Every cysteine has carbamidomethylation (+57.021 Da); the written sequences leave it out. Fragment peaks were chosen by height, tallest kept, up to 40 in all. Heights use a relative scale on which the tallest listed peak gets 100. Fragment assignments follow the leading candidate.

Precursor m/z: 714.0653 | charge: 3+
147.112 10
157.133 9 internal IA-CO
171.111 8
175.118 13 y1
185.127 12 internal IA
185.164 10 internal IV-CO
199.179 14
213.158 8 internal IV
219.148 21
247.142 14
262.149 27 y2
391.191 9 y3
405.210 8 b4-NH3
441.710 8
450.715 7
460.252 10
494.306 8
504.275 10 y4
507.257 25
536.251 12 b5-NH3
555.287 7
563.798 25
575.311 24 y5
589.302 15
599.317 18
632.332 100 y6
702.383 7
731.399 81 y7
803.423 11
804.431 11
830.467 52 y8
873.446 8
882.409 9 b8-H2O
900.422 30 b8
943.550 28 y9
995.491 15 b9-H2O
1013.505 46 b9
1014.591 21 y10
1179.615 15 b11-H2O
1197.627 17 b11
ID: QPVPMPSYLIAIVVGALESR
Confidence: 0.99
Modifications: none
Molecular formula: C98H162N24O27S
Calculated mass: 2139.1762 Da
Bond coverage: 12 of 19
From protein: Leukotriene A(4) hydrolase (LTA4H, A0A671UCF5)
Species: Sparus aurata
Observed mass: 2139.174 Da
Residues whose order the peaks leave open: Q1-Y8

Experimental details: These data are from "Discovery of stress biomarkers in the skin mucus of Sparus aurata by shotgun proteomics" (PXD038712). The specimen is from Sparus aurata. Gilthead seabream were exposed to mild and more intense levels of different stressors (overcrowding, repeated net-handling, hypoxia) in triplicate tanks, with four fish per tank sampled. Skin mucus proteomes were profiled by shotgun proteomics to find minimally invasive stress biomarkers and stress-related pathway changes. The sample: material: skin mucus; treatment: hypoxia. The proteins were cleaved with trypsin. MS instrument: Q Exactive.